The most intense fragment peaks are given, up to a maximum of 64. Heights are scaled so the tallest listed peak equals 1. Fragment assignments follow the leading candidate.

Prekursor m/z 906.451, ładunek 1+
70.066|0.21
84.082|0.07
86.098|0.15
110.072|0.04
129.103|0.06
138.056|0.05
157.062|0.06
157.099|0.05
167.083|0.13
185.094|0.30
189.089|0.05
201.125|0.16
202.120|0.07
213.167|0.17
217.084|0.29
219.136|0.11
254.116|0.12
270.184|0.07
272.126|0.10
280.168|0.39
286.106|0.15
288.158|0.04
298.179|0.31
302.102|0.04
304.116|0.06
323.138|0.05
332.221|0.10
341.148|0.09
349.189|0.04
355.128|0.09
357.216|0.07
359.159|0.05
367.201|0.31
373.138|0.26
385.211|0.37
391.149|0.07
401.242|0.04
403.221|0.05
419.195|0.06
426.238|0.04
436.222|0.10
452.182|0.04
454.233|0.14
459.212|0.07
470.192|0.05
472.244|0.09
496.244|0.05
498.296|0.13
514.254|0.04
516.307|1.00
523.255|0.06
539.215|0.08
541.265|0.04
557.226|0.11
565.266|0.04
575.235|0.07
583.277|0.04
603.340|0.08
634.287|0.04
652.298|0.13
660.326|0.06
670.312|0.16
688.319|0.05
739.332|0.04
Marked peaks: 70.066: imm. P, 86.098: imm. L/I, 201.125: y2-H2O, 219.136: y2, 254.116: internal-SPS-H2O, 272.126: internal-SPS, 280.168: internal-PSI-H2O, 298.179: internal-PSI, 304.116: b3, 332.221: y3, 373.138: b4-H2O, 385.211: internal-SPSI, 391.149: b4, 401.242: y4-H2O, 470.192: b5-H2O, 498.296: y5-H2O, 516.307: y5, 557.226: b6-H2O, 575.235: b6, 603.340: y6, 660.326: a7, 670.312: b7-H2O, 688.319: b7
Call: SSESPSIIS (prob. 65%) / SESSPSLSL (prob. 25%)
Precursor neutral mass: 905.444 Da

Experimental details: Biological source: Homo sapiens. Recorded for this sample: strain: HAP1; material: cultured cells; extract: HLA class I immunopeptides (W6/32 immunoprecipitation). Undigested sample; no protease applied. Instrument: Q Exactive HF; fragmentation: HCD.